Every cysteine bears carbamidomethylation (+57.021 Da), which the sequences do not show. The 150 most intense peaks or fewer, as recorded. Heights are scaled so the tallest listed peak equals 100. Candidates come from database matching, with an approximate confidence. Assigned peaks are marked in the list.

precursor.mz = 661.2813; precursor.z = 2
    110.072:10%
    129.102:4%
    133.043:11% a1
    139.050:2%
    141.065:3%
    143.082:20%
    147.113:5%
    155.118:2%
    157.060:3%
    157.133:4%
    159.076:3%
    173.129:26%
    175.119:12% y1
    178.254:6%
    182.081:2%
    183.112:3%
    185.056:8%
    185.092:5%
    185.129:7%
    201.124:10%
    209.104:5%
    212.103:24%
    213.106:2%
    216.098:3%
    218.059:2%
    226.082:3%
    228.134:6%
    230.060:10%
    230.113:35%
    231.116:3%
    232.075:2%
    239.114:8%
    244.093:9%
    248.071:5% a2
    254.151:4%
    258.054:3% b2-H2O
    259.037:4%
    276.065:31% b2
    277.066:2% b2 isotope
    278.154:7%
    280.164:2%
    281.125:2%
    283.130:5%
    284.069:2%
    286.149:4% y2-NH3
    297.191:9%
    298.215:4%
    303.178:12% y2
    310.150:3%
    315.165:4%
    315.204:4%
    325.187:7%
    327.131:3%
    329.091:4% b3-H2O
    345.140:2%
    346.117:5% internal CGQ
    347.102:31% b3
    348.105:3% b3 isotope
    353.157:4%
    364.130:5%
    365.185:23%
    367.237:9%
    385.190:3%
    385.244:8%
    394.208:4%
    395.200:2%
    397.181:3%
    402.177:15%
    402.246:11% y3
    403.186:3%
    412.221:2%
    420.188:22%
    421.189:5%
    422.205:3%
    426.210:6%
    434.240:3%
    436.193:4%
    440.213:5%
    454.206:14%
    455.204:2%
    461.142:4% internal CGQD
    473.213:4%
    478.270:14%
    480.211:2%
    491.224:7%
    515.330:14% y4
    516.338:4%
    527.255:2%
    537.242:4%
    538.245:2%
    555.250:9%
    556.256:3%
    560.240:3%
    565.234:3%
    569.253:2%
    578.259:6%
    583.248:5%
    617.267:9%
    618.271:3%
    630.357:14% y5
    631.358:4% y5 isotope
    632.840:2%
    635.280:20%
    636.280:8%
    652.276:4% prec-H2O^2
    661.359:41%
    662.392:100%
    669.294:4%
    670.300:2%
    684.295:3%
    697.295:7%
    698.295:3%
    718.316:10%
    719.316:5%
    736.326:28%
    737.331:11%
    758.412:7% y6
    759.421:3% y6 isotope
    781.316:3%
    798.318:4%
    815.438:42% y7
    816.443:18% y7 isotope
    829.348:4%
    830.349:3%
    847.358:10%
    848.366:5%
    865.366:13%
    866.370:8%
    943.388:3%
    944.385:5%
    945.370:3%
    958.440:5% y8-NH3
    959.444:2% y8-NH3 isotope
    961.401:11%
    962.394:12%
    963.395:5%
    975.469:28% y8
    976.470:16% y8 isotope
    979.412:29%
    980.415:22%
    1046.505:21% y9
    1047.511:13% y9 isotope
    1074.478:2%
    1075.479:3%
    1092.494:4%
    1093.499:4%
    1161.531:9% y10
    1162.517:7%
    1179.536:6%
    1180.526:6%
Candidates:
1) CDACGQDLVQR (90%)
Elemental formula: C50H84N18O20S2 | Calculated monoisotopic mass: 1320.5551 Da | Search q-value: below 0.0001 | Residues the ladder does not order: none
Further peaks fit a co-eluting peptide: AASLNETGSAHTY (2+, m/z 661.30): b2 143.082, y1 182.081, b3 230.113, y2 283.130, y3 420.188, y4 491.224, y5 578.259, y6 635.280, y7 736.326, y8 865.366, y9 979.412, y10 1092.494

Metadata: Organism of origin: Moorella thermoacetica ATCC 39073. Recorded for this sample: strain: ATCC 39073. The proteins had been digested by trypsin. Recorded with HCD fragmentation (instrument: Orbitrap Fusion Lumos).